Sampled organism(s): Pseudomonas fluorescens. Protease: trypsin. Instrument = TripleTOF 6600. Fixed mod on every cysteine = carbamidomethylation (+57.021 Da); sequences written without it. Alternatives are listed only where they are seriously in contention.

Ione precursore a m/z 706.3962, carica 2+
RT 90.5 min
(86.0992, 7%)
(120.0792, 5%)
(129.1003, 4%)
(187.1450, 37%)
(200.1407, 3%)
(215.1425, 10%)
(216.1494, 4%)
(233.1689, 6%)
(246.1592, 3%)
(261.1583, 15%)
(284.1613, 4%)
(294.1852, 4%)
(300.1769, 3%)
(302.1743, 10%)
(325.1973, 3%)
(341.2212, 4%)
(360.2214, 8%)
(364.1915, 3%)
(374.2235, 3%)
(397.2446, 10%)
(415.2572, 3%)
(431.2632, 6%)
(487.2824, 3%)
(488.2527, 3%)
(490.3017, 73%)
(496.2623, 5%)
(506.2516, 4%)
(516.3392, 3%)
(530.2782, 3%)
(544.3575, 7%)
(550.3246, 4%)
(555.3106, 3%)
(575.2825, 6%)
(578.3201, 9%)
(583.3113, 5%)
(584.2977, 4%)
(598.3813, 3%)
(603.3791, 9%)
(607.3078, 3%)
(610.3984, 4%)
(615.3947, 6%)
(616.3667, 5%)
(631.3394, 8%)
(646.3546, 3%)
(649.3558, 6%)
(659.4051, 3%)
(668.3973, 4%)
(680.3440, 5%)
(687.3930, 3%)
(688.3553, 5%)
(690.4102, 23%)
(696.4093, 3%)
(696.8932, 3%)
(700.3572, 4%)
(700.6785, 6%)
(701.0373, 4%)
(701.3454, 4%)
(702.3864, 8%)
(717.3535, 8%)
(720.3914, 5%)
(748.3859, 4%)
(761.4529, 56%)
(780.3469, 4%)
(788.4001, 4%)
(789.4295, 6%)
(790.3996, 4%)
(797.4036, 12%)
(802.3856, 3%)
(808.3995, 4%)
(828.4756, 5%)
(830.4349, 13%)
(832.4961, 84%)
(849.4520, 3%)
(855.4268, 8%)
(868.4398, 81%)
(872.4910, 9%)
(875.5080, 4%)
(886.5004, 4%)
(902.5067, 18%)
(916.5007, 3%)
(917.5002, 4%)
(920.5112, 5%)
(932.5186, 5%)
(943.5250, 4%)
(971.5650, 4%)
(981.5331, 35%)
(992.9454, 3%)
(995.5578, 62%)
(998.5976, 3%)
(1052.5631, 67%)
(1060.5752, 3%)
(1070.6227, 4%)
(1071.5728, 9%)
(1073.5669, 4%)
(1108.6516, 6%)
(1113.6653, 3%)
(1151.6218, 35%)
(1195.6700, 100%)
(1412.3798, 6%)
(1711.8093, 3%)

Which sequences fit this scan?
LFVAIADVSSYVK (99%)

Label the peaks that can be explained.
immonium L/I 86.10
immonium F 120.08
a2 233.17
b2 261.16
b3 360.22
b4 431.26
b5 544.36
y5 583.31
b6 615.39
y7 797.40
y8 868.44
b9 916.50
y9 981.53
y10 1052.56
y11 1151.62

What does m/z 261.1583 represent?
The annotation at m/z 261.1583 is b2, which stands for the first 2 residues (LF), charge 1+.

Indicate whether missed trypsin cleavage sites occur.
No.